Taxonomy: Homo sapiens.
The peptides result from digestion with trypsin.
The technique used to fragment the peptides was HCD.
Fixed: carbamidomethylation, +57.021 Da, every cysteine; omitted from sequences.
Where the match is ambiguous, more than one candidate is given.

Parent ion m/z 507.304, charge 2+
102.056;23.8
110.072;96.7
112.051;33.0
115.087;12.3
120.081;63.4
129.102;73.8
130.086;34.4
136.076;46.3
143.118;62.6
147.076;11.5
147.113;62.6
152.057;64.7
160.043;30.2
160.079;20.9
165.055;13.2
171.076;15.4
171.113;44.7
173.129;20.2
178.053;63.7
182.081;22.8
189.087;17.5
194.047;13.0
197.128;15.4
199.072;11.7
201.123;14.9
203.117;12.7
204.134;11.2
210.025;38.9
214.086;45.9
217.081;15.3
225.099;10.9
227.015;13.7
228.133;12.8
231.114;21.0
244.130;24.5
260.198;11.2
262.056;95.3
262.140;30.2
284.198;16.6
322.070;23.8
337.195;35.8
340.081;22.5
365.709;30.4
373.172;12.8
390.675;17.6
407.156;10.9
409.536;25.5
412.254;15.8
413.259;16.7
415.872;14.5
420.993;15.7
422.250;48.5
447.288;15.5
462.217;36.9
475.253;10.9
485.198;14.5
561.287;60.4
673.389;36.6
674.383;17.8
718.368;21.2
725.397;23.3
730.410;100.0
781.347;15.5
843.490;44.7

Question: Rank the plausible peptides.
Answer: GLLGPETKAK
Chance of being right: 95%
Not ruled out: none close

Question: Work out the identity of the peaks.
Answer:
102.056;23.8 [immonium E]
110.072;96.7 [?]
112.051;33.0 [?]
115.087;12.3 [?]
120.081;63.4 [?]
129.102;73.8 [y1-H2O]
130.086;34.4 [y1-NH3]
136.076;46.3 [?]
143.118;62.6 [a2]
147.076;11.5 [?]
147.113;62.6 [y1]
152.057;64.7 [?]
160.043;30.2 [?]
160.079;20.9 [?]
165.055;13.2 [?]
171.076;15.4 [?]
171.113;44.7 [b2]
173.129;20.2 [?]
178.053;63.7 [?]
182.081;22.8 [?]
189.087;17.5 [?]
194.047;13.0 [?]
197.128;15.4 [?]
199.072;11.7 [?]
201.123;14.9 [y2-NH3]
203.117;12.7 [?]
204.134;11.2 [?]
210.025;38.9 [?]
214.086;45.9 [?]
217.081;15.3 [?]
225.099;10.9 [?]
227.015;13.7 [?]
228.133;12.8 [?]
231.114;21.0 [?]
244.130;24.5 [?]
260.198;11.2 [?]
262.056;95.3 [?]
262.140;30.2 [?]
284.198;16.6 [b3]
322.070;23.8 [?]
337.195;35.8 [y6²⁺]
340.081;22.5 [?]
365.709;30.4 [y7²⁺]
373.172;12.8 [?]
390.675;17.6 [?]
407.156;10.9 [?]
409.536;25.5 [?]
412.254;15.8 [?]
413.259;16.7 [?]
415.872;14.5 [?]
420.993;15.7 [?]
422.250;48.5 [y8²⁺]
447.288;15.5 [y4]
462.217;36.9 [?]
475.253;10.9 [?]
485.198;14.5 [?]
561.287;60.4 [?]
673.389;36.6 [y6]
674.383;17.8 [?]
718.368;21.2 [?]
725.397;23.3 [?]
730.410;100.0 [y7]
781.347;15.5 [?]
843.490;44.7 [y8]